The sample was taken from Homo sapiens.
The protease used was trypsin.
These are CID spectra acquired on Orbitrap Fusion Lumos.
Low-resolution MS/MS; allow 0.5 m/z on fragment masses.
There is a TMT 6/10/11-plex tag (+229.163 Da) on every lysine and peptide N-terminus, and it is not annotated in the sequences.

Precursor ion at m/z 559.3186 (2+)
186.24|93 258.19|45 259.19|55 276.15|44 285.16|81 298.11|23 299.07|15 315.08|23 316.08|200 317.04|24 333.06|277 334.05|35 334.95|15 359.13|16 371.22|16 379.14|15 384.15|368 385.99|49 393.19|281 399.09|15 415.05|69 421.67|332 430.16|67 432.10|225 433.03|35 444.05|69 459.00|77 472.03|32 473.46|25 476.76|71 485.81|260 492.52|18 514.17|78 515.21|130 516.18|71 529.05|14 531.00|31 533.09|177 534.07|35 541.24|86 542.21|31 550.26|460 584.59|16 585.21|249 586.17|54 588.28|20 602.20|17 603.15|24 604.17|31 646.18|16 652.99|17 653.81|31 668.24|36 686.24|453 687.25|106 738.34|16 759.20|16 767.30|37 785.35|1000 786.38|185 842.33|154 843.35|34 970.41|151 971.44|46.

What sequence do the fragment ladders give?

The precursor sits at m/z 559.3186 with charge 2+, so the neutral mass is 1116.623 Da.

y series, C-terminal residue first, counted from water plus a proton (19.018):
y? 333.06: +314.04 = a gap that could be Q + W
y? 432.10: +99.04 = V
y? 533.09: +100.99 = T
Gap from the last y ion to MH+: 584.54 = a gap that this step does not resolve

Stepping through the b ions from the N-terminus, beginning from a proton (1.007):
b2 472.03: +471.02 = a gap that could be E + L/I, or N + Q, after taking off the terminal +229.16
b3 585.21: +113.18 = L/I
b4 686.24: +101.03 = T
b5 785.35: +99.11 = V
b6 842.33: +56.98 = G
b7 970.41: +128.08 = Q
Last b ion to MH+ minus water: 129.21 = E

Sequence with mass gaps: <471.02>LTVGQE. Leu and Ile weigh the same, so both are written L.

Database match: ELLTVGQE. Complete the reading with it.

471.02 = [TMT6plex]-EL (calculated 471.290)
Peptide mass: 1116.623 Da (calculated).

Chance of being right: 0.99
What each peak is: 333.06 y3+ | 432.10 y4+ | 533.09 y5+ | 472.03 b2+ | 585.21 b3+ | 686.24 b4+ | 785.35 b5+ | 842.33 b6+ | 970.41 b7+ | 315.08 y3-H2O+ | 415.05 y4-NH3+ | 668.24 b4-H2O+ | 767.30 b5-H2O+ | 550.26 precursor-H2O++ | 433.03 y4+ iso1 | 534.07 y5+ iso1 | 586.17 b3+ iso1 | 687.25 b4+ iso1 | 786.38 b5+ iso1 | 843.35 b6+ iso1 | 971.44 b7+ iso1